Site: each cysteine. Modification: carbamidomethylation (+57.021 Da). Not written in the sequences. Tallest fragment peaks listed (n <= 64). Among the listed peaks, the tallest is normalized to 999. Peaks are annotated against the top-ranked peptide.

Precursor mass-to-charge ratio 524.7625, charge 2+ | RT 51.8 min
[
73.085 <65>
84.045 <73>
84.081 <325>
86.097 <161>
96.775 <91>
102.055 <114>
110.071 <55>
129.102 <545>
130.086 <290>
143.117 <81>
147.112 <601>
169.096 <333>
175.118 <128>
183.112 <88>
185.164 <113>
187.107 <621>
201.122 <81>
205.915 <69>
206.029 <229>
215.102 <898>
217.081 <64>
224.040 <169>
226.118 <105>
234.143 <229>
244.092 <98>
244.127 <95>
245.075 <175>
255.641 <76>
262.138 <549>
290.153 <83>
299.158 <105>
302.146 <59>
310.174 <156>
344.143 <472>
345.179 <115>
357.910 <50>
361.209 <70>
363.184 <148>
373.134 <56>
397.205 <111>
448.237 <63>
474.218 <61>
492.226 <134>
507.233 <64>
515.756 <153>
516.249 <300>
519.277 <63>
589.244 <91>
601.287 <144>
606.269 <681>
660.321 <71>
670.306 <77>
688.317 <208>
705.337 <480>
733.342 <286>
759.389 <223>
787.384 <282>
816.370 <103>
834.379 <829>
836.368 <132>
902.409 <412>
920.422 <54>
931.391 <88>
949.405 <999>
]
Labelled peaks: y1 +K 147.11, y2 +D 262.14, y3 +V 361.21, y4 +S 448.24, b5 601.29, b6 +S 688.32, b7 +V 787.38, b8 +D 902.41, y1-H2O 129.10, y1-NH3 130.09, y2-H2O 244.13, b6-H2O 670.31, a6 660.32, a7 759.39, precursor-H2O(2+) 515.76, precursor-NH3(2+) 516.25, immonium K-NH3 84.08, immonium L/I 86.10
Leading candidate: RGNLCSVDK [high]
Elemental formula: C41H73N15O15S
Precursor mass error: -2.6 ppm
Explained intensity: 33%
Bonds covered: 4 of 8
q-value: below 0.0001
Neutral mass: 1047.510 Da
Probable second peptide in the scan: VDEVNEESK/2 at m/z 524.74, with b2 215.10, y2 234.14, b3 344.14, y3 363.18, y4 492.23, y5 606.27, y6 705.34, y7 834.38, y8 949.41

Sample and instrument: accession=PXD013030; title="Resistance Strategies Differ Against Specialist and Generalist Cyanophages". The sample was digested using trypsin. MS/MS on Q Exactive, fragmentation by HCD.